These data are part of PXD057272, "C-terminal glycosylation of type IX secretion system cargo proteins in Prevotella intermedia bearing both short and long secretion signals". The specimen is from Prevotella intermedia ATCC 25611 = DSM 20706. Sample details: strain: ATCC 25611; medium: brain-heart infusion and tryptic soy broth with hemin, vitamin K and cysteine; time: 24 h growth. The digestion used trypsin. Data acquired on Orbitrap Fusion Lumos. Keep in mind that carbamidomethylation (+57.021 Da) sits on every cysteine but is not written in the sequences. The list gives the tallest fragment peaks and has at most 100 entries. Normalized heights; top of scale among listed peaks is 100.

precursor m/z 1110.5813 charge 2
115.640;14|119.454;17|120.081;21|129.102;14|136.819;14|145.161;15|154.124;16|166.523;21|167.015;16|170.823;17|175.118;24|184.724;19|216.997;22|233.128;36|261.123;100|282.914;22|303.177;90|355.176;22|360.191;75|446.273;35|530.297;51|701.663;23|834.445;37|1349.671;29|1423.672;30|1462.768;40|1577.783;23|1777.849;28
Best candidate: [Delta:H(2)C(2)]-SFVIGLDLGGTNSVFGIVDQR
Conf.: very low, 35%
Ions assigned: b2 at 261.123 | y2 at 303.177 | b3 at 360.191 | b5 at 530.297 | y14 at 1462.768 | y7 at 834.445 | a2 at 233.128 | y13 at 1349.671 | y1 at 175.118 | y15 at 1577.783 | imm. F at 120.081